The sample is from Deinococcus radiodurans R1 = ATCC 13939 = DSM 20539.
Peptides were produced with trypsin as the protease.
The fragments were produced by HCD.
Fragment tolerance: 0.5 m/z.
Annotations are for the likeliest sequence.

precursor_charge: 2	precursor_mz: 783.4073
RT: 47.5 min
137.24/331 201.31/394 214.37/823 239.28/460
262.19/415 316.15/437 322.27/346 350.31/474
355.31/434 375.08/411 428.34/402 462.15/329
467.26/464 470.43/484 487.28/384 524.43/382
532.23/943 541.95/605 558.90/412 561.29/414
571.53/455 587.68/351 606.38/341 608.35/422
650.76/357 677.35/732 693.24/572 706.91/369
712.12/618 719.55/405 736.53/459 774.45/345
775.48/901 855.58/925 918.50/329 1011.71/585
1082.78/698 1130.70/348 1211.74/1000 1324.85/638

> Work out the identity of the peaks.
571.53: y5
855.58: y7 +HF
428.34: y7(2+)
1011.71: y9 +GV
1082.78: y10 +A
541.95: y10(2+)
1211.74: y11 +E
606.38: y11(2+)
1324.85: y12 +L
719.55: y13(2+) +L
355.31: b3 +QLL
214.37: a2
774.45: p-H2O(2+)

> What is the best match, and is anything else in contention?
QLLEAGVHFGHETK, confident, 98%

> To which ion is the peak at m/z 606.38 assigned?
At m/z 606.38: y11(2+), corresponding to the last 11 residues (EAGVHFGHETK), charge 2+.